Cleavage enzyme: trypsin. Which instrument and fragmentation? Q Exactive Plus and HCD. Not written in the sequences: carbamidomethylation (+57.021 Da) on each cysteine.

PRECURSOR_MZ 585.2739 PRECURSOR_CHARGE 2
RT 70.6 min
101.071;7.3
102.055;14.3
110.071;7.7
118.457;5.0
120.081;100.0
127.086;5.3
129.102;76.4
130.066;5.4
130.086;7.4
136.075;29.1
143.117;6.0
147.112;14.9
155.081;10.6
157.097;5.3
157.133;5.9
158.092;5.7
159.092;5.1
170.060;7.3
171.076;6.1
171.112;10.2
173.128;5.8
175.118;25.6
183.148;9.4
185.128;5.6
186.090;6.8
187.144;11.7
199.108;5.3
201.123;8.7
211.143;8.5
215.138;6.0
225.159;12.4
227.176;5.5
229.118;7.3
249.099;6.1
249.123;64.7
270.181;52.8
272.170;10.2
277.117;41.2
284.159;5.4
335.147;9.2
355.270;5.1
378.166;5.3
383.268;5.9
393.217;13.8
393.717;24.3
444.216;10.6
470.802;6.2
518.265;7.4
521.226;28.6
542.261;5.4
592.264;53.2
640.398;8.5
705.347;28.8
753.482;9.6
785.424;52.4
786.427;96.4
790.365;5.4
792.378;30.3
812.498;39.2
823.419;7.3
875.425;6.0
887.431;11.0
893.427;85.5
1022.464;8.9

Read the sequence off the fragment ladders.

The precursor ion (m/z 585.2739, charge 2+) has a neutral mass of 1168.533 Da.

y ions: C-terminus first, starting mass water plus a proton (19.018):
y1 175.118: +156.100 = R
y2 335.147: +160.029 = C(+57.02)
y3 521.226: +186.079 = W
y4 592.264: +71.038 = A
y5 705.347: +113.083 = L/I
y6 792.378: +87.031 = S
y7 893.427: +101.049 = T
y8 1022.464: +129.037 = E
Delta (MH+ - last y): 147.08 = F

Here is the b series, read from the N-terminus and starting from a proton (1.007):
b2 277.117: +276.110 = a gap consistent with E + F
b3 378.166: +101.049 = T

The matching peptide is FETSLAWCR; 1168.534 Da is its calculated mass. The masses do not tell L from I, so that choice is not read from the ladders.

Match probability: 99%
What each peak is: 102.055 is E immonium, 120.081 is F immonium, 157.133 is internal LA-CO, 158.092 is y1-NH3, 159.092 is W immonium, 173.128 is internal SL-CO, 175.118 is y1, 185.128 is internal LA, 201.123 is internal SL, 249.123 is a2, 277.117 is b2, 335.147 is y2, 378.166 is b3, 521.226 is y3, 592.264 is y4, 705.347 is y5, 792.378 is y6, 893.427 is y7, 1022.464 is y8